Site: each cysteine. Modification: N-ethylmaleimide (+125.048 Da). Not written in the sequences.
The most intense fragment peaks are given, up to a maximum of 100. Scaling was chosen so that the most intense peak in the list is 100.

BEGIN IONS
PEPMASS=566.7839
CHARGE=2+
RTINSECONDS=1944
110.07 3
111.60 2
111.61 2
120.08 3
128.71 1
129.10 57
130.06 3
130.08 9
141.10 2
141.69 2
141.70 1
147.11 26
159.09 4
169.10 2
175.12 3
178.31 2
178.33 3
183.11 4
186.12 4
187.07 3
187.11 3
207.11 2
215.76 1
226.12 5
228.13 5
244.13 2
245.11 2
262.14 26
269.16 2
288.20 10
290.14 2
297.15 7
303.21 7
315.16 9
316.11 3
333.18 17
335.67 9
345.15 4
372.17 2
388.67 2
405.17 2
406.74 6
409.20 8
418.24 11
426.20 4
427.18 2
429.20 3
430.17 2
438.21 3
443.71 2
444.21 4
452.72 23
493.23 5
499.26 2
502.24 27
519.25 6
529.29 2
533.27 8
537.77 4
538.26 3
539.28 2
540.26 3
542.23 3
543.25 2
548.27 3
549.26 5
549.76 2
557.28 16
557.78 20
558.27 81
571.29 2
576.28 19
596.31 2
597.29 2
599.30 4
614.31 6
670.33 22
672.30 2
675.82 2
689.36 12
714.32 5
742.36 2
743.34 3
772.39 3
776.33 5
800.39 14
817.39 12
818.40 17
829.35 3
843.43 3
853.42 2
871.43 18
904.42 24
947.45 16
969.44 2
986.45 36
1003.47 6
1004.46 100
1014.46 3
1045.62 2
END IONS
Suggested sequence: KGEELGWADK
P(correct): 0.99
Modifications: none | Chemical formula: C50H77N13O17 | Calculated mass: 1131.5560 Da | Matched intensity: 63% | Bonds covered: 9 of 9 | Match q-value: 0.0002 | Order not shown by the fragments: none
Explained peaks: 1004.46 y9, 558.27 precursor-NH3++, 129.10 y1-H2O, 986.45 b9, 262.14 y2, 147.11 y1, 557.78 precursor-H2O++, 576.28 y5, 871.43 b8, 333.18 y3, 818.40 y7, 947.45 y8, 800.39 b7, 689.36 y6, 130.08 y1-NH3, 315.16 b3, 297.15 b3-H2O, 614.31 b6, 519.25 y4, 186.12 b2, 444.21 b4, 426.20 b4-H2O, 159.09 immonium W, 429.20 internal-GEEL, 540.26 b5-NH3, 316.11 internal-GEE, 843.43 a8, 187.07 internal-GE, 244.13 y2-H2O, 969.44 b9-NH3, 427.18 b4-NH3, 169.10 b2-NH3, 430.17 internal-GWAD, 245.11 y2-NH3, 539.28 b5-H2O, 853.42 b8-H2O, 596.31 b6-H2O, 597.29 b6-NH3

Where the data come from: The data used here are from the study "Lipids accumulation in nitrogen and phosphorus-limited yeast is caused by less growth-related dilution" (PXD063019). Organisms in this study: Yarrowia lipolytica and Rhodotorula toruloides. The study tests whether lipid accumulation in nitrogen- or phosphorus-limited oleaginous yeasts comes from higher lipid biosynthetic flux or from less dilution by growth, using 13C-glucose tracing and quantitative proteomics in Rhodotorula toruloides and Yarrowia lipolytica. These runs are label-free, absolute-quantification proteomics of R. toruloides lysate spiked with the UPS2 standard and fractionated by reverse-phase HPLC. Experimental condition: strain: IFO0880; material: cells; method: label-free data-dependent acquisition, Orbitrap Fusion Lumos. The digesting enzyme was trypsin. The fragments were produced by HCD.